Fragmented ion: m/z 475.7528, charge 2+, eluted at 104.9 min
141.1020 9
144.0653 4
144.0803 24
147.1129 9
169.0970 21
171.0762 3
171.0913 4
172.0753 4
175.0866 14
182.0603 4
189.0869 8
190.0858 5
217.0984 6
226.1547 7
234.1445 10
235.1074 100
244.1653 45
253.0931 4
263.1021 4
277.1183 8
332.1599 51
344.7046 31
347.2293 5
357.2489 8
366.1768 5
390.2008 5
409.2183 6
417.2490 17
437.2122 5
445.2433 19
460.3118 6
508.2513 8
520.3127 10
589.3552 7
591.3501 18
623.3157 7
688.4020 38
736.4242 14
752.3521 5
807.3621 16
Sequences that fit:
1. DFPAYLPK	99%
Elemental formula: C47H67N9O12 | Precursor mass error: +0.1 ppm | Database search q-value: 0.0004
Peak labels:
141.1020 9 internal-PA-CO
144.0653 4 unassigned
144.0803 24 unassigned
147.1129 9 y1
169.0970 21 internal-PA
171.0762 3 unassigned
171.0913 4 unassigned
172.0753 4 unassigned
175.0866 14 unassigned
182.0603 4 unassigned
189.0869 8 unassigned
190.0858 5 unassigned
217.0984 6 unassigned
226.1547 7 y2-H2O
234.1445 10 unassigned
235.1074 100 a2
244.1653 45 y2
253.0931 4 unassigned
263.1021 4 b2
277.1183 8 unassigned
332.1599 51 a3
344.7046 31 y6 2+
347.2293 5 unassigned
357.2489 8 y3
366.1768 5 unassigned
390.2008 5 unassigned
409.2183 6 unassigned
417.2490 17 unassigned
437.2122 5 unassigned
445.2433 19 internal-PAYL
460.3118 6 unassigned
508.2513 8 unassigned
520.3127 10 y4
589.3552 7 unassigned
591.3501 18 y5
623.3157 7 unassigned
688.4020 38 y6
736.4242 14 unassigned
752.3521 5 unassigned
807.3621 16 unassigned

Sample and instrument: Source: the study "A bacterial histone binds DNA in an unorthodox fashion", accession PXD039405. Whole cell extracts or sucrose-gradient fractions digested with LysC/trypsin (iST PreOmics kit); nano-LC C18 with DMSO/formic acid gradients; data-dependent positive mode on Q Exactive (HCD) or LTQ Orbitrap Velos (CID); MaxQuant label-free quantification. Sample conditions: organism: Bdellovibrio bacteriovorus; material: cells; extract: whole cell extract; method: Q Exactive, HCD, 120 min gradient. Digestion of the proteins employed trypsin. The fragments were produced by HCD.